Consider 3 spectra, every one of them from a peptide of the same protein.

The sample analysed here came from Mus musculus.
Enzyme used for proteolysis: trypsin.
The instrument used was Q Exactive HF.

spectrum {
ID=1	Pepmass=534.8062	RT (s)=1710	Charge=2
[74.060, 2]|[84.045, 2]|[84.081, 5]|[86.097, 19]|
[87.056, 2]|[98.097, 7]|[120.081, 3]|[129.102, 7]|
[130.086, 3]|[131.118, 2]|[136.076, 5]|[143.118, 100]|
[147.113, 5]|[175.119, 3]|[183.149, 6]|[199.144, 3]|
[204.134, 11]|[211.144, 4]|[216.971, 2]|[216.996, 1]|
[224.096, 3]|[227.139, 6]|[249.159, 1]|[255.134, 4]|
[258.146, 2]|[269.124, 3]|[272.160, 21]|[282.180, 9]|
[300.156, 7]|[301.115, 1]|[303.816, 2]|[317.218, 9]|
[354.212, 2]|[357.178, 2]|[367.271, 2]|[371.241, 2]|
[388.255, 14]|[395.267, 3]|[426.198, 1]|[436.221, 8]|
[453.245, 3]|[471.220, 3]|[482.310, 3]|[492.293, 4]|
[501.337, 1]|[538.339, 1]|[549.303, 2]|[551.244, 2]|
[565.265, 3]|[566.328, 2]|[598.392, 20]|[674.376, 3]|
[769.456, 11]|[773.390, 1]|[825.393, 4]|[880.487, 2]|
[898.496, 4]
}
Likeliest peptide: (cam)-LEGNPIALGK - 90%
Interpreted peaks: 147.113: y1, 204.134: y2, 317.218: y3, 388.255: y4, 501.337: y5, 598.392: y6, 769.456: y8, 898.496: y9, 300.156: b2, 357.178: b3, 471.220: b4, 129.102: y1-18, 130.086: y1-17, 880.487: y9-18, 551.244: b5-17, 143.118: a1, 272.160: a2, 183.149: int PI-28, 211.144: int PI, 269.124: int GNP, 282.180: int PIA, 301.115: int EGN, 395.267: int PIAL, 84.045: immonium E-18, 84.081: immonium K-17, 86.097: immonium L/I, 87.056: immonium N

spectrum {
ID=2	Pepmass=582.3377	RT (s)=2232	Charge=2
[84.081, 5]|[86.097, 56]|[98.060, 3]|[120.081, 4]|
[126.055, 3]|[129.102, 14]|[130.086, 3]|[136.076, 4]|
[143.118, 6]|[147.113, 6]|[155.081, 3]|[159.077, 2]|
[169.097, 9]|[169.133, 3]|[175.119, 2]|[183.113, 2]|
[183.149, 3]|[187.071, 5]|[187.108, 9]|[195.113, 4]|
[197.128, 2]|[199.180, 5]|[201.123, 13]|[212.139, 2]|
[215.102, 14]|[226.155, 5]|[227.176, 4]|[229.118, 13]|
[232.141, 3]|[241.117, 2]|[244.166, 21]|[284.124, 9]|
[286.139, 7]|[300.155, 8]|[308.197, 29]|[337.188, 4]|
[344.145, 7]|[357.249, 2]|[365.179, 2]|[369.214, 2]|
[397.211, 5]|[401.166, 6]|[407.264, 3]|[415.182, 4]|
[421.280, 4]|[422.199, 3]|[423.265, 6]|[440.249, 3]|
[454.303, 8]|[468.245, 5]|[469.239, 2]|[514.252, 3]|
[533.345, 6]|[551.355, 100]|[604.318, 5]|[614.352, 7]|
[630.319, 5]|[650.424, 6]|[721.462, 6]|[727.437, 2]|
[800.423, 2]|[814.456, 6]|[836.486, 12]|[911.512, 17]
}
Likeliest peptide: VDIDAVPPLPK - 99%
Interpreted peaks: 147.113: y1, 244.166: y2, 357.249: y3, 454.303: y4, 551.355: y5, 650.424: y6, 721.462: y7, 836.486: y8, 215.102: b2, 514.252: b5, 129.102: y1-18, 130.086: y1-17, 226.155: y2-18, 187.108: a2, 159.077: int DA-28, 169.133: int VP-28, 187.071: int DA, 195.113: int PP, 197.128: int VP, 201.123: int DI-28, 229.118: int DI, 286.139: int DAV, 300.155: int IDA, 308.197: int PPL, 344.145: int DID, 407.264: int VPPL, 415.182: int DIDA, 84.081: immonium K-17, 86.097: immonium L/I

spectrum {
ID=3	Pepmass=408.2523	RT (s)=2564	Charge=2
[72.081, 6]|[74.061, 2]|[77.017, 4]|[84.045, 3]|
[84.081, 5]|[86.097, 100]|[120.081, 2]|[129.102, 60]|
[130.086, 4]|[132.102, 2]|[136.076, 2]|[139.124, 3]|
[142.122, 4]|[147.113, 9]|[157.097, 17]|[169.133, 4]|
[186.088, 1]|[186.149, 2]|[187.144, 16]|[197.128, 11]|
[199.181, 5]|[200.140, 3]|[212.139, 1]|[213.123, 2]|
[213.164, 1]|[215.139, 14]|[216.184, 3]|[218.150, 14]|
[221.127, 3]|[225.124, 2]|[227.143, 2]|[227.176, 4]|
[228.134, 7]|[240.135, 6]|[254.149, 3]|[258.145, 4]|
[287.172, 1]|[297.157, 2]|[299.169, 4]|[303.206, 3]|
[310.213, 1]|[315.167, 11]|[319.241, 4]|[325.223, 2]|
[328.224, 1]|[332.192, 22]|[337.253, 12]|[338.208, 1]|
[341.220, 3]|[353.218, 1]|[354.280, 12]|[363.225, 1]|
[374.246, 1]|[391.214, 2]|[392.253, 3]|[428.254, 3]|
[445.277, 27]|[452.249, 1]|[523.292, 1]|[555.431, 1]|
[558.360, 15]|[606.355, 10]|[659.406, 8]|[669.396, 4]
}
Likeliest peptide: (carb)-LTLLNAK - 90%
Interpreted peaks: 147.113: y1, 218.150: y2, 332.192: y3, 445.277: y4, 558.360: y5, 659.406: y6, 157.097: b1, 258.145: b2, 669.396: b6, 130.086: y1-17, 200.140: y2-18, 315.167: y3-17, 428.254: y4-17, 240.135: b2-18, 353.218: b3-18, 129.102: a1, 186.088: int NA, 187.144: int TL-28, 197.128: int TL-18, 199.181: int LL-28, 215.139: int TL, 227.176: int LL, 228.134: int LN, 299.169: int LNA, 310.213: int TLL-18, 328.224: int TLL, 341.220: int LLN, 74.061: immonium T, 84.081: immonium K-17, 86.097: immonium L/I

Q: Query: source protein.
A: Mimecan (Ogn, Q62000).

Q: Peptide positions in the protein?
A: VDIDAVPPLPK (109-119), LTLLNAK (189-195), LEGNPIALGK (272-281).

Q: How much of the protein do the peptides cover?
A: Sequence coverage: 28/298 residues, 9%.